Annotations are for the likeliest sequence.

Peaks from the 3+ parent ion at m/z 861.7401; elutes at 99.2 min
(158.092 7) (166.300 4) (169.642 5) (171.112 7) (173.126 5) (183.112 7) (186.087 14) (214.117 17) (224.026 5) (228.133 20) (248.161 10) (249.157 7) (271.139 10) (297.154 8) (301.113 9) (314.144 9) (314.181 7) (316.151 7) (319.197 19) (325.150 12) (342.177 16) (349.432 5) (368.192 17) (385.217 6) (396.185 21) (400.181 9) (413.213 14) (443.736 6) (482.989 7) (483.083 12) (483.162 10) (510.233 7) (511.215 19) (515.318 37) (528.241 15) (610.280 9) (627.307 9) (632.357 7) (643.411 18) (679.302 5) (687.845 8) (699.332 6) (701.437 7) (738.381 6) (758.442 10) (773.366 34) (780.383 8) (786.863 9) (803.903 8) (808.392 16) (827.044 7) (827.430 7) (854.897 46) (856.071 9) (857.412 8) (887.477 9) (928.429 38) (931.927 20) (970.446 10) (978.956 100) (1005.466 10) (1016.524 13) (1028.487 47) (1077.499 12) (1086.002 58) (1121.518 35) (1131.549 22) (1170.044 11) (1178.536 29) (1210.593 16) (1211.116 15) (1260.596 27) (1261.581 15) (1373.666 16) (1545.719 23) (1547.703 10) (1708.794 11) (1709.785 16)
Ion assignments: y2 +TK = 248.16, y3 +A = 319.20, y5 +PV = 515.32, y6 +K = 643.41, y7 +D = 758.44, y8 +E = 887.48, y9 +E = 1016.52, y10 +D = 1131.55, y11 +E = 1260.60, y12 +L = 1373.67, y14 +GD = 1545.72, y14^2+ = 773.37, y15 +Y = 1708.79, y15^2+ = 854.90, y16^2+ +F = 928.43, y17^2+ +T = 978.96, y18^2+ +V = 1028.49, y19^2+ +D = 1086.00, y20^2+ +A = 1121.52, y21^2+ +N = 1178.54, b3 +AGV = 228.13, b4 +N = 342.18, b5 +A = 413.21, b6 +D = 528.24, b7 +V = 627.31, y5-H2O^2+ = 249.16, y17-NH3^2+ = 970.45, b4-NH3 = 325.15, b5-NH3 = 396.19, b6-H2O = 510.23, b6-NH3 = 511.22, b7-NH3 = 610.28, b9-H2O = 857.41, b11-H2O = 1077.50, a4 = 314.18, a5 = 385.22, parent-NH3^3+ = 856.07, internal NA-CO = 158.09, internal VA = 171.11, internal NA = 186.09, internal VN = 214.12, internal GVN = 271.14, internal NAD = 301.11, internal DVT = 316.15, internal VNAD = 400.18, y15 iso1 = 1709.79
Possible peptides: {"AGVNADVTFYGDLEDEEDKPVATK": "very strong, 99%"}
Formula: C112H171N27O43; Calculated monoisotopic mass: 2582.2024 Da; Explained intensity: 75%; Cleavages seen: 18 of 23; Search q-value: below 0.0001; Measured neutral mass: 2582.198 Da; Residues whose order the peaks leave open: A1-V3, G11-D12, P20-V21, T23-K24

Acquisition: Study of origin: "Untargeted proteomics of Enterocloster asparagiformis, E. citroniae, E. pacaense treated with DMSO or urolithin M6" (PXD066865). Sample conditions: material: cell lysate; treatment: vehicle (DMSO); time: 4 h. Peptides were produced with trypsin as the protease. The instrument in this experiment was Orbitrap Fusion.